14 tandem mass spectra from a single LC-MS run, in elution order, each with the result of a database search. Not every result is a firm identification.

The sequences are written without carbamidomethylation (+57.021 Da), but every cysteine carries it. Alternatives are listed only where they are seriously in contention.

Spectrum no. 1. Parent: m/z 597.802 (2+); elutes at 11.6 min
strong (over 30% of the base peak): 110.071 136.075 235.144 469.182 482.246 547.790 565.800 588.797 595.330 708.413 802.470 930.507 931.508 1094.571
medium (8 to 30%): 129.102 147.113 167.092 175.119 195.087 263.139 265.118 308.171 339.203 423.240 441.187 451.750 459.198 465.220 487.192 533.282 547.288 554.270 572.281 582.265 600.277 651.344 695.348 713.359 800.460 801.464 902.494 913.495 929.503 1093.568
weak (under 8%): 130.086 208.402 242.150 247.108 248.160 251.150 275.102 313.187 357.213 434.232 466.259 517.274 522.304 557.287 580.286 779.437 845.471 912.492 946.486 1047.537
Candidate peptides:
1. EYGHLLP(+15.99)GHR 0.70
Fragment matches:
- immonium H, 110.071
- immonium Y, 136.075
- internal GH-CO, 167.092
- y1, 175.119
- internal GH, 195.087
- internal HL, 251.150
- a2, 265.118
- b2-H2O, 275.102
- internal GHL, 308.171
- y7^2, 423.240
- y8^2, 451.750
- a4, 459.198
- y4-NH3, 465.220
- b4-H2O, 469.182
- y4, 482.246
- b4, 487.192
- y9^2, 533.282
- a5, 572.281
- b5-H2O, 582.265
- precursor-H2O^2, 588.797
- y5, 595.330
- b5, 600.277
- b6-H2O, 695.348
- y6, 708.413
- b6, 713.359
- y7, 845.471
- y8, 902.494

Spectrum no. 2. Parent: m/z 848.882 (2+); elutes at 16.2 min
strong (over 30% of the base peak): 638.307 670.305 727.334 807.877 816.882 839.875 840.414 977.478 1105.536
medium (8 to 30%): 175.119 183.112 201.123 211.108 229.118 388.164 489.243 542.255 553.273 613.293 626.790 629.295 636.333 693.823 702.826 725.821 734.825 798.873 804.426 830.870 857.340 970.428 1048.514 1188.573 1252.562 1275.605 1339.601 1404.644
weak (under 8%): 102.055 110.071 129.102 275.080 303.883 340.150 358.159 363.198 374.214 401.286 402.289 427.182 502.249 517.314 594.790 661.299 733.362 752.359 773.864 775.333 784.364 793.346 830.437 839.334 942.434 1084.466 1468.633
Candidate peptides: no confident match

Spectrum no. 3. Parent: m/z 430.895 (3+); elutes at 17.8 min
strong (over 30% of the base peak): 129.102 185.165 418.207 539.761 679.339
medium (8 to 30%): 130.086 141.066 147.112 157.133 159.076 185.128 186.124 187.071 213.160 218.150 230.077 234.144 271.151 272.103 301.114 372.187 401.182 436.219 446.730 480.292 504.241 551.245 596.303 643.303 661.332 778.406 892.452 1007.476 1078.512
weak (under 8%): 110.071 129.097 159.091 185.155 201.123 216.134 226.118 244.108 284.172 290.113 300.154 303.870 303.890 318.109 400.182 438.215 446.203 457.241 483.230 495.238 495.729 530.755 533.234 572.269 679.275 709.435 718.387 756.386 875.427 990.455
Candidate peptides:
1. VIADNVKDW(+15.99)SK 0.90
Fragment matches:
- y1-H2O, 129.102
- y1-NH3, 130.086
- y1, 147.112
- internal IA-CO, 157.133
- internal AD-CO, 159.076
- immonium W, 159.091
- internal IA, 185.128
- a2, 185.165
- internal AD, 187.071
- b2, 213.160
- y2-H2O, 216.134
- internal DN, 230.077
- y2, 234.144
- internal W(+15.99)S-H2O, 272.103
- internal W(+15.99)S, 290.113
- internal IAD, 300.154
- internal ADN, 301.114
- internal DW(+15.99), 318.109
- internal ADNV, 400.182
- y3-H2O, 418.207
- y3, 436.219
- y7-NH3^2, 438.215
- internal KDW(+15.99), 446.203
- y7^2, 446.730
- internal DNVK, 457.241
- y8-H2O^2, 495.238
- y8-NH3^2, 495.729
- y8^2, 504.241
- y9-H2O^2, 530.755
- y4-H2O, 533.234
- y9^2, 539.761
- y4, 551.245
- y10^2, 596.303
- y5-H2O, 661.332
- y5, 679.339
- y6, 778.406
- y7-NH3, 875.427
- y7, 892.452
- y8-NH3, 990.455
- y8, 1007.476
- y9, 1078.512

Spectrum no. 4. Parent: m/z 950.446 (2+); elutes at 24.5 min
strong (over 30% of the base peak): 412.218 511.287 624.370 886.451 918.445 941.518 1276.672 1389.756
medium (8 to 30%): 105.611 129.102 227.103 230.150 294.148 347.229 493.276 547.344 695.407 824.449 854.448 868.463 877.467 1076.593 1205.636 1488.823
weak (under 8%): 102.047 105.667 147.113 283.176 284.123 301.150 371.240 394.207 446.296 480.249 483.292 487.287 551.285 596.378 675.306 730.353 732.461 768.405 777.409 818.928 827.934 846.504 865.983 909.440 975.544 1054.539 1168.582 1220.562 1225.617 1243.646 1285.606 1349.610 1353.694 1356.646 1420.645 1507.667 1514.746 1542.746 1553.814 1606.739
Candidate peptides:
1. TIRPMDM(+31.99)ETIEASVM(+15.99)K 0.30
2. TIRPM(+31.99)DMETIEASVM(+15.99)K 0.10
Too few site-determining ions to place the modification firmly.
Fragment matches (first sequence):
- y1-H2O, 129.102
- y1, 147.113
- y2-CH4SO, 230.150
- y2, 294.148
- b3, 371.240
- y4, 480.249
- y5-CH4SO, 487.287
- y5, 551.285
- b11^2, 675.306
- precursor-CH4SO^2, 918.445
- b10, 1220.562
- b11, 1349.610
- b12, 1420.645
- b13, 1507.667
- b14, 1606.739

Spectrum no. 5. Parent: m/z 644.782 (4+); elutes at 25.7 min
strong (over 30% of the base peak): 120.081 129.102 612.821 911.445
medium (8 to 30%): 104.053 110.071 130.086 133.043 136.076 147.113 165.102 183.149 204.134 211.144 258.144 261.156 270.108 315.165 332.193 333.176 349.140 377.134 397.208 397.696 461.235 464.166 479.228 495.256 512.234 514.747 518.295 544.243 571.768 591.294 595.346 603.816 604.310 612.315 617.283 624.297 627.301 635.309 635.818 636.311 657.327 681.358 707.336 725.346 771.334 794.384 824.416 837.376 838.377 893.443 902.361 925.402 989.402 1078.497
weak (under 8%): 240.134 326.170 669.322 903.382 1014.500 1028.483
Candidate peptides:
1. KELFYKADGESCSASMM(+15.99)YQEGK as its M+1 isotope 0.95
Fragment matches:
- immonium M, 104.053
- immonium F, 120.081
- y1-H2O, 129.102
- y1-NH3, 130.086
- immonium C(cam), 133.043
- immonium Y, 136.076
- y1, 147.113
- y2, 204.134
- b2-H2O, 240.134
- b2, 258.144
- y3-H2O, 315.165
- y3, 333.176
- y4, 461.235
- b4, 518.295
- b10^2, 591.294
- y5, 624.297
- b5, 681.358
- y6-CH4SO, 707.336
- y6, 771.334
- b15^2, 837.376
- y7-CH4SO, 838.377
- y8-CH4SO, 925.402
- y8, 989.402

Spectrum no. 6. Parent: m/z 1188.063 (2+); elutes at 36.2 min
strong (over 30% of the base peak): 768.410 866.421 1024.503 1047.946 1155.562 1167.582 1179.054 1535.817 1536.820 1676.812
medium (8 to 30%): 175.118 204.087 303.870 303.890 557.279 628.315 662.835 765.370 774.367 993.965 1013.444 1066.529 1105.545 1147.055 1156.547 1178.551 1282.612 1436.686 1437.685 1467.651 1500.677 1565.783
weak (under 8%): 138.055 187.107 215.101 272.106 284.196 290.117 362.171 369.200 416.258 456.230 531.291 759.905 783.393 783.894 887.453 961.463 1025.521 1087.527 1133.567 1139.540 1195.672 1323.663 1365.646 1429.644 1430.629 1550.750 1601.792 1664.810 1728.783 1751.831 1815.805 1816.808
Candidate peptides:
1. MASVGLSDIAM(+15.99)DTTVTHATSHGR as its M+1 isotope 0.99
Fragment matches:
- y1, 175.118
- b3-H2O, 272.106
- b3, 290.117
- y3, 369.200
- y4, 456.230
- y5, 557.279
- y6, 628.315
- y7, 765.370
- y8, 866.421
- y10, 1066.529
- precursor-CH4SO^2, 1155.562
- y11, 1167.582
- precursor-H2O^2, 1178.551
- precursor-NH3^2, 1179.054
- y12, 1282.612
- y13-CH4SO, 1365.646
- y13, 1429.644
- y14-CH4SO, 1436.686
- y14-CH4SO M+1, 1437.685
- y14, 1500.677
- y16, 1728.783
- y17-CH4SO, 1751.831
- y17, 1815.805
- y17 M+1, 1816.808

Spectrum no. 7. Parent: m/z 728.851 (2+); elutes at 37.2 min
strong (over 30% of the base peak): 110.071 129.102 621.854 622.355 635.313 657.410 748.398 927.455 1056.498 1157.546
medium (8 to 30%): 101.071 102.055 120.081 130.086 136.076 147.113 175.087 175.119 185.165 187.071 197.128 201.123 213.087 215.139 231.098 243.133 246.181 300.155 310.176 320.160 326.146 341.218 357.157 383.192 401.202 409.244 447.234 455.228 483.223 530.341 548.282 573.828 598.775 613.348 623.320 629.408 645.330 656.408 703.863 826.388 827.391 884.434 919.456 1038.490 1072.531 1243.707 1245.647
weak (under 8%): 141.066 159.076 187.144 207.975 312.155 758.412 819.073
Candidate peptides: not identified

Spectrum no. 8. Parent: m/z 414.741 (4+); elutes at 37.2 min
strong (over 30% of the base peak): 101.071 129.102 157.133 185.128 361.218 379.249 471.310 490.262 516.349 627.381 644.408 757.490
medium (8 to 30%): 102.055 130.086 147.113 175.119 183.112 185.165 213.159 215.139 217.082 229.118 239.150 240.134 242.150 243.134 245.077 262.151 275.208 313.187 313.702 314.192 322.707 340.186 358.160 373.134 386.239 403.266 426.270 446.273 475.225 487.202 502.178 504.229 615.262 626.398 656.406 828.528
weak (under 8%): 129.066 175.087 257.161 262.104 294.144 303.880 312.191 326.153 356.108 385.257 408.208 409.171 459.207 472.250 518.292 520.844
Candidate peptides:
1. IEDEQVLALQLQKK as its M+1 isotope 0.99
Fragment matches:
- immonium Q, 101.071
- immonium E, 102.055
- y1-H2O, 129.102
- y1-NH3, 130.086
- y1, 147.113
- internal LA-CO, 157.133
- internal LA, 185.128
- internal VL-CO, 185.165
- internal VL, 213.159
- a2, 215.139
- internal ED-CO, 217.082
- internal LQ, 242.150
- b2, 243.134
- internal ED, 245.077
- internal QK, 257.161
- y2, 275.208
- internal ALQ, 313.187
- y5-NH3^2, 314.192
- y5^2, 322.707
- b3, 358.160
- internal DEQ, 373.134
- y6^2, 379.249
- y3-H2O, 385.257
- y3-NH3, 386.239
- y3, 403.266
- internal LALQ, 426.270
- a4, 459.207
- y8^2, 471.310
- b4, 487.202
- internal EDEQ, 502.178
- y4, 516.349
- y9^2, 520.844
- b5, 615.262
- y5-NH3, 627.381
- y5, 644.408
- y6, 757.490
- y7, 828.528

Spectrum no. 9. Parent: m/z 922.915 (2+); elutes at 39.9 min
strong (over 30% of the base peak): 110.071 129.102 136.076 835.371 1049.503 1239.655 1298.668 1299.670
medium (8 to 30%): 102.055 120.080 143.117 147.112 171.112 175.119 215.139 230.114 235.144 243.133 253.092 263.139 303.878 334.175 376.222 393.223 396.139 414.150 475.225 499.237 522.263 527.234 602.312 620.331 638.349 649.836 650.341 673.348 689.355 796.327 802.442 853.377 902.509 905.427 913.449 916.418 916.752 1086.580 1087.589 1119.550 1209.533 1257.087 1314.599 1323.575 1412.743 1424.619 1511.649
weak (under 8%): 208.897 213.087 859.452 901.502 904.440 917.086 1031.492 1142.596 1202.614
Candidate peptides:
1. AVYSTNCPVW(+15.99)EEAFR 0.75
Fragment matches:
- immonium E, 102.055
- immonium F, 120.080
- immonium Y, 136.076
- a2, 143.117
- b2, 171.112
- y1, 175.119
- b3, 334.175
- y3, 393.223
- b7, 796.327
- y6-H2O, 835.371
- y6, 853.377
- y8-H2O, 1031.492
- y8, 1049.503
- y9, 1209.533
- b11, 1323.575
- y11, 1424.619
- y12, 1511.649

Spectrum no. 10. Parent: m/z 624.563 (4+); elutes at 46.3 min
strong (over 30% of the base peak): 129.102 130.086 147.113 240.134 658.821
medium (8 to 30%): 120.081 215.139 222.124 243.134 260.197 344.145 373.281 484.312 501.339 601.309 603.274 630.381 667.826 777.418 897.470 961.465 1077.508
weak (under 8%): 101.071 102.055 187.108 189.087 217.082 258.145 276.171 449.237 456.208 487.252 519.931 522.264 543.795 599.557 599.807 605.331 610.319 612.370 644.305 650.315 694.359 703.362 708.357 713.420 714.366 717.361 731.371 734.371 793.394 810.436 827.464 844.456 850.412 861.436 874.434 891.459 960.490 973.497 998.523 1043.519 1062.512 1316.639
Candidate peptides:
1. EKSEFKLELDDVTSN(-17.03)M(+15.99)EQIIK 0.70
Fragment matches:
- immonium Q, 101.071
- a1, 102.055
- immonium F, 120.081
- y1-H2O, 129.102
- y1-NH3, 130.086
- y1, 147.113
- internal TS, 189.087
- internal LE-CO, 215.139
- internal SE, 217.082
- b2-H2O, 240.134
- internal LE, 243.134
- b2, 258.145
- y2, 260.197
- internal FK, 276.171
- internal LDD, 344.145
- y3, 373.281
- b4-H2O, 456.208
- y4-NH3, 484.312
- b8-H2O^2, 487.252
- y4, 501.339
- b9-H2O^2, 543.795
- b10-H2O^2, 601.309
- b5-H2O, 603.274
- b10^2, 610.319
- y5-H2O, 612.370
- y5, 630.381
- b11-H2O^2, 658.821
- b11^2, 667.826
- b12-H2O^2, 708.357
- y6-CH4SO, 713.420
- b12^2, 717.361
- b6-H2O, 731.371
- y6, 777.418
- y7-CH4SO, 810.436
- b7-H2O, 844.456
- y7, 874.434
- y8-CH4SO, 897.470
- y8, 961.465
- b8-H2O, 973.497
- y9, 1062.512
- b11-H2O, 1316.639

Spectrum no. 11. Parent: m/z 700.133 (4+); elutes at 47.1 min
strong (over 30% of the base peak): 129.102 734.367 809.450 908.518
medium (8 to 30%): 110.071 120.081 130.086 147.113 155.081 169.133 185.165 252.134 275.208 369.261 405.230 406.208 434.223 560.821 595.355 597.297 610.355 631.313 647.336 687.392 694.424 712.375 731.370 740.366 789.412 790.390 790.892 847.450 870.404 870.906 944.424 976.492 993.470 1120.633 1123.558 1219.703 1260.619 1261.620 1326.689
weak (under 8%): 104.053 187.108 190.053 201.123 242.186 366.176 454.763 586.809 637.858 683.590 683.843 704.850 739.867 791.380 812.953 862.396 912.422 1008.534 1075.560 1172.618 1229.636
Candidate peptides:
1. VEHVKVTVLDVPGPPGPVEISNVSAEK as its M+1 isotope 0.99
Fragment matches:
- immonium H, 110.071
- y1-H2O, 129.102
- y1-NH3, 130.086
- y1, 147.113
- a2, 201.123
- internal PGP, 252.134
- b3, 366.176
- internal PGPPG, 406.208
- y4, 434.223
- b10^2, 560.821
- y11^2, 586.809
- b11^2, 610.355
- y6, 647.336
- b13^2, 687.392
- y14^2, 712.375
- y7, 734.367
- y16^2, 789.412
- b16^2, 812.953
- y8, 847.450
- y9, 976.492
- y10, 1075.560
- b10, 1120.633
- y11, 1172.618
- b11, 1219.703
- y12, 1229.636
- y13, 1326.689

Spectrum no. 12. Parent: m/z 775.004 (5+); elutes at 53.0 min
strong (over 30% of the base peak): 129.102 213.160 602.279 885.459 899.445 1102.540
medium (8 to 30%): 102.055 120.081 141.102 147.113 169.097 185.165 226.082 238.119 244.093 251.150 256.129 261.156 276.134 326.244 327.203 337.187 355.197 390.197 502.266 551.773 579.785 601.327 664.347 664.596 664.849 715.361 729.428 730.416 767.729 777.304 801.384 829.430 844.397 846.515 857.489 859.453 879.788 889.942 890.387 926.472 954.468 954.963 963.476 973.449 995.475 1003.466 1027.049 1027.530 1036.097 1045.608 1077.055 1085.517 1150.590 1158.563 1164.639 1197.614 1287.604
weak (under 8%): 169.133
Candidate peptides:
1. VLIFQEENEIPASVFVKQPVSGAVEGKEELPDENK as its M+2 isotope 0.99
Fragment matches:
- immonium E, 102.055
- immonium F, 120.081
- y1-H2O, 129.102
- internal PA-CO, 141.102
- y1, 147.113
- internal PA, 169.097
- a2, 185.165
- b2, 213.160
- internal EN-H2O, 226.082
- internal PAS-H2O, 238.119
- internal EN, 244.093
- internal PAS, 256.129
- y2, 261.156
- internal FQ, 276.134
- b3, 326.244
- internal PASV, 355.197
- y3, 390.197
- internal PASVF, 502.266
- y10^2, 579.785
- y5, 602.279
- y6, 715.361
- b6, 730.416
- y15^2, 801.384
- y23^3, 829.430
- y7, 844.397
- b7, 859.453
- y25^3, 885.459
- y17^2, 899.445
- y18-H2O^2, 954.468
- y18-NH3^2, 954.963
- y18^2, 963.476
- y8, 973.449
- y19^2, 1027.530
- y20^2, 1077.055
- b9-NH3, 1085.517
- b9, 1102.540
- y21^2, 1150.590
- y10, 1158.563
- b10-H2O, 1197.614
- y11, 1287.604

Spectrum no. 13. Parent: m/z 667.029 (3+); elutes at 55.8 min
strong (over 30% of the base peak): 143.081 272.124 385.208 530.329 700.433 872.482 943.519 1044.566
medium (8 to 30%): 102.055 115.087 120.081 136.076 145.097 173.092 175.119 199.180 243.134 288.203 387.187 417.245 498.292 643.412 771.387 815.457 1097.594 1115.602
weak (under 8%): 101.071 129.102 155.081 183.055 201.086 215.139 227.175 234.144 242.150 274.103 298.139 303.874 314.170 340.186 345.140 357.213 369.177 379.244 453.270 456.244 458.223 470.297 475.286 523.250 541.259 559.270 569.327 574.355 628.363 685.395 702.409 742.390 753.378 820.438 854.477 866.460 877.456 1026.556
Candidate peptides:
1. AAELIAN(+0.98)SLATAGDGLIELR 0.95
Fragment matches:
- immonium E, 102.055
- a2, 115.087
- b2, 143.081
- internal AT-CO, 145.097
- internal AT-H2O, 155.081
- internal AT, 173.092
- y1, 175.119
- internal LI-CO, 199.180
- internal AE, 201.086
- internal EL-CO, 215.139
- internal LI, 227.175
- internal EL, 243.134
- b3, 272.124
- internal AN(+0.98)S, 274.103
- y2, 288.203
- internal AEL, 314.170
- internal TAGD, 345.140
- a4, 357.213
- b4, 385.208
- internal IAN(+0.98)S, 387.187
- y3, 417.245
- a5, 470.297
- b5, 498.292
- y4, 530.329
- b6, 569.327
- y5, 643.412
- y6, 700.433
- y15-H2O^2, 742.390
- b8-H2O, 753.378
- b8, 771.387
- y7, 815.457
- y8-H2O, 854.477
- b9-H2O, 866.460
- y8, 872.482
- y9, 943.519
- y10-H2O, 1026.556
- y10, 1044.566
- y11-H2O, 1097.594
- y11, 1115.602

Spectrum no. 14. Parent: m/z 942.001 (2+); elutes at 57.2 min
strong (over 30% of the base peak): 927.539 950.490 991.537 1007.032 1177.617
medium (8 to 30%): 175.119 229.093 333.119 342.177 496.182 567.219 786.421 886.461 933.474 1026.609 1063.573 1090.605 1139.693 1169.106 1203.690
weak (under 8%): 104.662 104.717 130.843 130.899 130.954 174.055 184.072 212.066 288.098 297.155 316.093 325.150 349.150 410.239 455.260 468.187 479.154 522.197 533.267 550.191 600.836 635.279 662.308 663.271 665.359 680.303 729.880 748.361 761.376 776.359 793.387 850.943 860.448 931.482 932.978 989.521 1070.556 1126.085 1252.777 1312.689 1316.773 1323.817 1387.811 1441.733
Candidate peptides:
1. W(+31.99)NYALLVPM(+15.99)LGLAAFR 0.85
Fragment matches:
- y1, 175.119
- b2-NH3, 316.093
- b2, 333.119
- internal NYA, 349.150
- a3, 468.187
- b3-NH3, 479.154
- b3, 496.182
- b4-NH3, 550.191
- b4, 567.219
- b5-NH3, 663.271
- b5, 680.303
- b6-NH3, 776.359
- b6, 793.387
- y9-CH4SO, 927.539
- precursor-NH3^2, 933.474
- y9, 991.537
- y10-CH4SO, 1026.609
- y10, 1090.605
- y11-CH4SO, 1139.693
- y11, 1203.690
- y12-CH4SO, 1252.777
- y12, 1316.773
- y13-CH4SO, 1323.817
- y13, 1387.811

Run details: Sample from Homo sapiens. Tissue homogenized, TCA precipitated, reduced/alkylated, Lys-C/trypsin in-solution digest, C18 SepPak desalting, high-pH reversed-phase prefractionation into 12 fractions; nano-LC C18 1 h gradient, Q Exactive HF, positive ESI, data-dependent Top12 HCD. Conditions of this sample: material: right atrium biopsy; clinical group: mitral valve regurgitation; fraction: 8. Digestion: trypsin. Ions fragmented via HCD.